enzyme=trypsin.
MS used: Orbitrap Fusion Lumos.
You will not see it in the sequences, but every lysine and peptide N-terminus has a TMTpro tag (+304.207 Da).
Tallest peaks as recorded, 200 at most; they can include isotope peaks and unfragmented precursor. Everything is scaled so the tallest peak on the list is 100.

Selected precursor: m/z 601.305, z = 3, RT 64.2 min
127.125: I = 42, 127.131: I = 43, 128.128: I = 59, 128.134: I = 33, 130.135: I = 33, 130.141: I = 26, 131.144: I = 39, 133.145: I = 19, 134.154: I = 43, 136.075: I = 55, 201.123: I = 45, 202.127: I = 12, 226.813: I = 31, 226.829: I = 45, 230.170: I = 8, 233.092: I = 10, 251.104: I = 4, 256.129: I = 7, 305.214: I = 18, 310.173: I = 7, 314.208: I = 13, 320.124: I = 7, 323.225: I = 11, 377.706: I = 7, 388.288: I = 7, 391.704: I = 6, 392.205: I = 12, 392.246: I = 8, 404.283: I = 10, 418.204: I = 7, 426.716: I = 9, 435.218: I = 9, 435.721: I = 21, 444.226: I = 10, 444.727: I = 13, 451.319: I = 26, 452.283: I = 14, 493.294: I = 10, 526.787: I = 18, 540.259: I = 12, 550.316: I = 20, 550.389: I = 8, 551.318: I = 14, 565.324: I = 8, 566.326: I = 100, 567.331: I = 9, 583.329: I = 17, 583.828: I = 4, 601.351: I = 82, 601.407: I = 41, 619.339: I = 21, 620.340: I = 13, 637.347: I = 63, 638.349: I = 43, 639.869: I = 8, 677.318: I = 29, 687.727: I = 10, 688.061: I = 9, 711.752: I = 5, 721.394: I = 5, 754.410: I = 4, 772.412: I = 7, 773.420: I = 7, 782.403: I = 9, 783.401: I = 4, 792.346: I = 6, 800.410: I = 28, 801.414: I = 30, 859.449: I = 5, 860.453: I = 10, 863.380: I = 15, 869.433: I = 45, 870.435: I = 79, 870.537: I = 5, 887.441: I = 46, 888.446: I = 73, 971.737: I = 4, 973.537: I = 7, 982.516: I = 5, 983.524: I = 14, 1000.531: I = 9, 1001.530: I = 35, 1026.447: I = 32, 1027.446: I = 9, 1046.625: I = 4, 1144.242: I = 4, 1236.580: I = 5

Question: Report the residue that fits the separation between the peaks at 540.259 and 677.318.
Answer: Observed 137.059, residue mass 137.059, matched to histidine (H).

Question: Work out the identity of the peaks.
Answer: 566.326: b_2; 128.128: reporter; 136.075: imm(Y); 127.131: reporter; 134.154: reporter; 127.125: reporter; 131.144: reporter; 130.135: reporter; 128.134: reporter; 1026.447: y_8; 677.318: y_5; 130.141: reporter; 133.145: reporter; 305.214: intact tag; 863.380: y_7; 452.283: b_1; 540.259: y_4; 567.331: b_2 iso1; 1027.446: y_8 iso1; 792.346: y_6; 1236.580: y_10

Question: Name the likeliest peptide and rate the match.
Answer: FNPIYADHYAMR (99%)

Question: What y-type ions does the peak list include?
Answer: y4, y5, y6, y7, y8 and y10.